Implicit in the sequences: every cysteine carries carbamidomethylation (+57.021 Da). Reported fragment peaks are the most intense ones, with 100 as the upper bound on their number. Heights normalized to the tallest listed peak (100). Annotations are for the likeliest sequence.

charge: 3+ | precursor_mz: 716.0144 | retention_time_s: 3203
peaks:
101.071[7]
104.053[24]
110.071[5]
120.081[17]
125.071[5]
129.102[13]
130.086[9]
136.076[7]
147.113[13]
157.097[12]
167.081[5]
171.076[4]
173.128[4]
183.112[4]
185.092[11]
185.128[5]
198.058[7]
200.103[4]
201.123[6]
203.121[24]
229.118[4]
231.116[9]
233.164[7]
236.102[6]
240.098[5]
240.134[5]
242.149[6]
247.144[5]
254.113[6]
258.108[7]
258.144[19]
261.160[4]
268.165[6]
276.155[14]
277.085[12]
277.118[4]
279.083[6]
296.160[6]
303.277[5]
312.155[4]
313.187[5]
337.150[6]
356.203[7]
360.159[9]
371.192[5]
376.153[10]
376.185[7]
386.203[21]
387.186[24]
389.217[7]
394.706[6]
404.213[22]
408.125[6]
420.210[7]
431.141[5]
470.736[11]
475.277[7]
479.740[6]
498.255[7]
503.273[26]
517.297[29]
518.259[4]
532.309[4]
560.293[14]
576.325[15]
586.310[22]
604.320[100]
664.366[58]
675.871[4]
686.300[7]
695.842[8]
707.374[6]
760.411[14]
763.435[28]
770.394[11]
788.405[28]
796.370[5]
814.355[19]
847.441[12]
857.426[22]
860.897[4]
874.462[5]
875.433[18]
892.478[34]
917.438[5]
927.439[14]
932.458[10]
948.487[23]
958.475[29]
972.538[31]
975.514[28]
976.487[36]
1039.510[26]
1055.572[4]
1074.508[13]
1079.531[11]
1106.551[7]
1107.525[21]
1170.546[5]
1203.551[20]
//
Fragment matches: 604.320 = b5 | 664.366 = y5 | 976.487 = b9 | 892.478 = y7 | 517.297 = y4 | 958.475 = b9-H2O | 763.435 = y6 | 788.405 = b7 | 975.514 = y8-CH4SO | 503.273 = b4 | 1039.510 = y8 | 387.186 = y3-NH3 | 104.053 = imm. M | 948.487 = a9 | 404.213 = y3 | 586.310 = b5-H2O | 857.426 = b8-H2O | 1107.525 = b10 | 386.203 = y3-H2O | 258.144 = y2-H2O | 875.433 = b8 | 120.081 = imm. F | 576.325 = a5 | 276.155 = y2 | 760.411 = a7 | 927.439 = b16-NH3 2+ | 147.113 = y1 | 129.102 = y1-H2O | 847.441 = a8 | 277.085 = M(+15.99)E internal | 157.097 = PS-CO internal | 1079.531 = a10 | 185.092 = PS internal | 770.394 = b7-H2O | 376.153 = M(+15.99)EV internal | 130.086 = y1-NH3 | 389.217 = FLQ internal | 101.071 = imm. Q | 1106.551 = y9-CH4SO | 376.185 = EVF internal | 233.164 = FL-CO internal | 475.277 = a4 | 356.203 = b3 | 258.108 = QE internal | 479.740 = b9-H2O 2+ | 394.706 = b7 2+ | 242.149 = LQ internal | 279.083 = MM(+15.99) internal | 408.125 = MM(+15.99)E internal | 201.123 = EV-CO internal | 1170.546 = y9 | 167.081 = PS-H2O internal | 247.144 = VF internal | 240.098 = QE-H2O internal | 874.462 = y7-H2O | 371.192 = LQE internal | 229.118 = EV internal | 261.160 = FL internal | 200.103 = QA internal | 518.259 = FLQE internal
Top candidate: RQAFTPSSTMM(+15.99)EVFLQEK
Match confidence: 99%
Alternative assignments: none found
Formula: C93H148N24O30S2 | Precursor mass error: -1.0 ppm | Protein match: Ubiquitin-associated protein 2-like (UBAP2L, Q14157) | Taxon: Homo sapiens

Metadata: The sample was taken from Homo sapiens. The sample: strain: HEK293; material: cells; extract: total proteome; method: SILAC labelling; fraction: 13. Proteins were proteolysed with trypsin. Precursor fragmentation: HCD.